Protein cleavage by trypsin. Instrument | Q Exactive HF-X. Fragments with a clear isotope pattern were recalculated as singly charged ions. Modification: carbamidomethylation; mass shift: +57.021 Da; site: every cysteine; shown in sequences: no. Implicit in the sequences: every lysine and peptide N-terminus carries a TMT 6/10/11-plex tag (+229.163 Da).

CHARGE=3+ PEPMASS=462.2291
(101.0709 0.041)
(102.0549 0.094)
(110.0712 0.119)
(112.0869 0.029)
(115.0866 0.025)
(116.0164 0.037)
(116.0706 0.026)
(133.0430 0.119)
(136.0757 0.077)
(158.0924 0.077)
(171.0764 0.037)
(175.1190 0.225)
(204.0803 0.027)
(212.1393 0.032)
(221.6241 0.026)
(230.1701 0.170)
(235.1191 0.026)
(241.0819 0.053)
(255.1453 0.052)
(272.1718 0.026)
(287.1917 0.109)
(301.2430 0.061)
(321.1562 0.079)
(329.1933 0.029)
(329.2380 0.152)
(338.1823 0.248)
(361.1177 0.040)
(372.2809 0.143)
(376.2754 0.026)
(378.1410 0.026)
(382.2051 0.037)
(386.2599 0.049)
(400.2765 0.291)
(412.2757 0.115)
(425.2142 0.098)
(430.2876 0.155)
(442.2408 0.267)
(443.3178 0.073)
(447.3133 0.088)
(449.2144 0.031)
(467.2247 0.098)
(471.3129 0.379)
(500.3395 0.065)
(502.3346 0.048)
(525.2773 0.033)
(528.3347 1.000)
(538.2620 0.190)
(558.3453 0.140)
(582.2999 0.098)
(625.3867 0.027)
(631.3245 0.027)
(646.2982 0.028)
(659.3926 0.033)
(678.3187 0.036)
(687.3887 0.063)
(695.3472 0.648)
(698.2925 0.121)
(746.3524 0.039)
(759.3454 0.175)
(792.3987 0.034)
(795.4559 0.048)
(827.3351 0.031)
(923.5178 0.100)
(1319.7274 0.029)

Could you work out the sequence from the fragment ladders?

The 3+ precursor ion, m/z 462.2291, has neutral mass 1383.665 Da.

In the y series, reading runs from the C-terminus and begins at water plus a proton (19.018):
y1 175.1190: +156.1012 = R
y2 338.1823: +163.0633 = Y
y3 467.2247: +129.0424 = E
y4 538.2620: +71.0373 = A
y5 698.2925: +160.0305 = C(+57.02)
y6 827.3351: +129.0426 = E
What remains between the final y ion and the whole peptide (MH+)? 557.34 = residues left unassigned

b series, read from the N-terminus, starting from a proton (1.007):
b1 329.2380: +328.2307 = V with the terminal +229.16
b2 430.2876: +101.0496 = T
b3 558.3453: +128.0577 = Q
b4 687.3887: +129.0434 = E

Result: VTQECAEYR, 1383.666 Da (calculated).

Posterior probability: 99%
Interpreted peaks: 175.1190 (y1), 338.1823 (y2), 467.2247 (y3), 538.2620 (y4), 698.2925 (y5), 827.3351 (y6), 329.2380 (b1), 430.2876 (b2), 558.3453 (b3), 687.3887 (b4), 158.0924 (y1-NH3), 321.1562 (y2-NH3), 449.2144 (y3-H2O), 412.2757 (b2-H2O), 301.2430 (a1), 659.3926 (a4), 361.1177 (ECA internal), 101.0709 (immonium Q), 102.0549 (immonium E), 112.0869 (immonium R-NH3), 133.0430 (immonium C(cam)), 136.0757 (immonium Y), 230.1701 (tag ion)